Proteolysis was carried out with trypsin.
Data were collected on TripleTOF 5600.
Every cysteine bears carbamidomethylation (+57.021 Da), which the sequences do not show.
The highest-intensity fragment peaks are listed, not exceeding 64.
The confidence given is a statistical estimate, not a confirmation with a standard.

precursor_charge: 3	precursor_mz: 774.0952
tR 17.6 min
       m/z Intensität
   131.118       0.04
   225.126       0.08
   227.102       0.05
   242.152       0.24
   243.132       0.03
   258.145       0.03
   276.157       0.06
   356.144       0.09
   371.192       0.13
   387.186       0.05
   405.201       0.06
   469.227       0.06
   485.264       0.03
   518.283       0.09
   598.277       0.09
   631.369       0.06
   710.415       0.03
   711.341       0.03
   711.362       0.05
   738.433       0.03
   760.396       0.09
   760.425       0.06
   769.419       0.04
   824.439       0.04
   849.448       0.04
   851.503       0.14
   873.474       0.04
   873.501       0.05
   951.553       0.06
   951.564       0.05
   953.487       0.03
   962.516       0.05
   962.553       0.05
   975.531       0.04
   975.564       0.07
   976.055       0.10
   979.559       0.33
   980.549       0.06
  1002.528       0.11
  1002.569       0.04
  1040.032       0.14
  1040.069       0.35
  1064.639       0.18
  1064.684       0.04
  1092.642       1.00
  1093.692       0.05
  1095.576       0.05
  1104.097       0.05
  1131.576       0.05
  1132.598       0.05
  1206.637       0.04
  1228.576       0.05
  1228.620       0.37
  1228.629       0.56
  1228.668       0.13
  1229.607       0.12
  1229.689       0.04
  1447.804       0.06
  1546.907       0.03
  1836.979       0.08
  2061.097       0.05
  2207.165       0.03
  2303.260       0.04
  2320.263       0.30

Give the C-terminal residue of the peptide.
It is lysine (K).

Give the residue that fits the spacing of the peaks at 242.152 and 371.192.
Taking the difference yields 129.040, in agreement with glutamate (E), residue mass 129.043.

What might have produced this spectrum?
IQELERPIIPEEIEIIEEK
Confidence: 0.99
Lower-ranked matches: n/a

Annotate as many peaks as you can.
| m/z | ion |
|---|---|
| 1092.642 | b9 |
| 1228.629 | y10 |
| 1040.069 | y17++ |
| 979.559 | b8 |
| 2320.263 | precursor |
| 242.152 | b2 |
| 371.192 | b3 |
| 1002.528 | y8 |
| 356.144 | int PEE |
| 518.283 | y4 |
| 760.396 | y6 |
| 598.277 | int PEEIE |
| 1836.979 | y15 |
| 225.126 | b2-NH3 |
| 469.227 | int IPEE |
| 276.157 | y2 |
| 1447.804 | b12 |
| 405.201 | y3 |
| 631.369 | y5 |
| 227.102 | int PE |
| 387.186 | y3-H2O |
| 873.501 | y7 |
| 1131.576 | y9 |
| 962.516 | b8-NH3 |
| 2061.097 | y17-H2O |
| 1095.576 | y18-NH3++ |
| 951.564 | a8 |
| 1104.097 | y18++ |
| 711.362 | int PEEIEI |
| 769.419 | b6 |
| 849.448 | b7-NH3 |
| 975.531 | y16++ |
| 485.264 | int EIEI |
| 2207.165 | y18 |
| 243.132 | int EL |
| 258.145 | y2-H2O |

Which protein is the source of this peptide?
Ig-like domain-containing protein (A0A913I9R6), residues 2764 to 2782.

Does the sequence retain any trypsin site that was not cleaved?
No missed sites.

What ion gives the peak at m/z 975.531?
The peak at m/z 975.531 is assigned to y16++, which represents the last 16 residues (LERPIIPEEIEIIEEK), charge 2+.